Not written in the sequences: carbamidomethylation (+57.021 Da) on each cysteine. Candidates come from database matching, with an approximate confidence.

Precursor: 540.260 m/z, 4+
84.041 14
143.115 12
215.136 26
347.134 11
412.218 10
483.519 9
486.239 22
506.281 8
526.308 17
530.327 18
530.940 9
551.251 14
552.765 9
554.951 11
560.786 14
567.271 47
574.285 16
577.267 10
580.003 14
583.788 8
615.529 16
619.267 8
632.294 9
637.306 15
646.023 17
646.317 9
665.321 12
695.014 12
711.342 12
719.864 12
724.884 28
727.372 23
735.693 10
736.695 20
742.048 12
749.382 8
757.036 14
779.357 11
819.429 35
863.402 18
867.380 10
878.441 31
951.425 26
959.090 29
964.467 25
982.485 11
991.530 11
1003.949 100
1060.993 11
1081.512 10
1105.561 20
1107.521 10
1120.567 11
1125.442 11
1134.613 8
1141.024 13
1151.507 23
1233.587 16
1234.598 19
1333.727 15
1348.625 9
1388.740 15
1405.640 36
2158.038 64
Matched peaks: [(486.24, "y4"), (863.40, "y7 +DYV"), (964.47, "y8 +T"), (632.29, "y11²⁺ +GEI"), (1081.51, "b10"), (2158.04, "prec")]
Potential peptides:
1. SISEHLEVGEITDYVSSHR: 0.90
PTMs: none
Elemental formula: C92H144N26O34
Share of listed intensity explained: 13%
Cleavages seen: 5 of 18
Protein: Class V aminotransferase (CSP5_0959, A0A1N5UGP3)
Species: Cuniculiplasma divulgatum
Measured neutral mass: 2157.011 Da
Residues the ladder does not order: S1-V8, G9-E10, D13-V15, S16-R19

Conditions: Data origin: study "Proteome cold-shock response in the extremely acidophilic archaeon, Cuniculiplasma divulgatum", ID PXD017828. Biological source: Cuniculiplasma divulgatum. Cells bead-beaten in ammonium bicarbonate with protease inhibitors; RapiGest denaturation, DTT/iodoacetamide, overnight trypsin digestion; glycophosphorylase B standard spiked; nanoACQUITY UPLC with SYNAPT G2-Si label-free quantification. Sample conditions: strain: S5 (JCM 30642T); material: cells; medium: modified DSMZ medium 88. Proteolysis: trypsin.